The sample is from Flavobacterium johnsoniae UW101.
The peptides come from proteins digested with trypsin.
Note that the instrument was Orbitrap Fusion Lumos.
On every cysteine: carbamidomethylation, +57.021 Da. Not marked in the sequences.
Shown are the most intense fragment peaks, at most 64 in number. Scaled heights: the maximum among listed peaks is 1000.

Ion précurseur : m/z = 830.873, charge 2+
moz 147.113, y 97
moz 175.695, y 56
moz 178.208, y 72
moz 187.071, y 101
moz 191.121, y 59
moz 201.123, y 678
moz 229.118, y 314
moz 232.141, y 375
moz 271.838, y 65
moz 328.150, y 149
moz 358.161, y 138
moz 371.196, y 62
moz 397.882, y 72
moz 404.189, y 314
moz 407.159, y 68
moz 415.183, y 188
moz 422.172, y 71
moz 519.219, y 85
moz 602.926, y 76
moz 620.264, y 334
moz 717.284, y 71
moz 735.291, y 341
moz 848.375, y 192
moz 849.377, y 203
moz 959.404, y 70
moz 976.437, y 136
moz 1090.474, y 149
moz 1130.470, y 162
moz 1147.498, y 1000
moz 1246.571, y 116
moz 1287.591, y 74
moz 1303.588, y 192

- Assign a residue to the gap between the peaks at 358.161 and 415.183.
  Observed difference: 57.022. Matching residue: glycine (G). Residue mass: 57.021.

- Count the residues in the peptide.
  16 residues long.

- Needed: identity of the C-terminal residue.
  Arginine (R).

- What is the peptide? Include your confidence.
  DIEGVGNQLDTDGDGR
Confidence: 0.99

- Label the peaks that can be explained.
  187.071 internal-EG, 201.123 a2, 229.118 b2, 232.141 y2, 358.161 b3, 404.189 y4, 415.183 b4, 519.219 y5, 620.264 y6, 717.284 y7-H2O, 735.291 y7, 848.375 y8, 849.377 y8 M+1, 959.404 y9-NH3, 976.437 y9, 1090.474 y10, 1130.470 y11-NH3, 1147.498 y11, 1246.571 y12, 1303.588 y13

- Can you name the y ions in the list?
  y2, y4, y5, y6, y7, y8, y9, y10, y11, y12 and y13.

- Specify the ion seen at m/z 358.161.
  m/z: 358.161 | Ion: b3 | Description: the first 3 residues (DIE), charge 1+